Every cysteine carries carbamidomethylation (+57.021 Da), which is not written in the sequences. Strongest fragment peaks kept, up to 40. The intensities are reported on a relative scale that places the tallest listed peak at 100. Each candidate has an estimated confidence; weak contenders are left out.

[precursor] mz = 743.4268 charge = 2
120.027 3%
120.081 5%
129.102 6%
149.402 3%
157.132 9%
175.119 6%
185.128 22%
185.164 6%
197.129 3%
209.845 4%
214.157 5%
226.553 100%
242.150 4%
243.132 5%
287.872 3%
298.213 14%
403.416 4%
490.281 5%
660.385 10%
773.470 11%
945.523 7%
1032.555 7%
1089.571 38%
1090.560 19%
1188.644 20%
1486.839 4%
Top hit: AIIVGSGDIGLIMAR, tentative, 50%; ALIVGSGDIGLIMAR, tentative, 50%
Observed mass: 1484.839 Da
Assignments (top candidate):
120.027 3% "n/a"
120.081 5% "n/a"
129.102 6% "n/a"
149.402 3% "n/a"
157.132 9% "a2"
175.119 6% "y1"
185.128 22% "b2"
185.164 6% "n/a"
197.129 3% "n/a"
209.845 4% "n/a"
214.157 5% "n/a"
226.553 100% "n/a"
242.150 4% "n/a"
243.132 5% "n/a"
287.872 3% "n/a"
298.213 14% "b3"
403.416 4% "n/a"
490.281 5% "y4"
660.385 10% "y6"
773.470 11% "y7"
945.523 7% "y9"
1032.555 7% "y10"
1089.571 38% "y11"
1090.560 19% "n/a"
1188.644 20% "y12"
1486.839 4% "n/a"

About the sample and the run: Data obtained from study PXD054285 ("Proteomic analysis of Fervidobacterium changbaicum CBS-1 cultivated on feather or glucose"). The sample was sourced from Fervidobacterium changbaicum. Comparative shotgun proteomics of the thermophilic bacterium Fervidobacterium changbaicum CBS-1 grown anaerobically on chicken feather or glucose as sole carbon source. Cellular proteome and exoproteome were analysed to find enzymes involved in feather keratin degradation. Protease for the digest: trypsin. What were the spectra measured on? Orbitrap Exploris 480.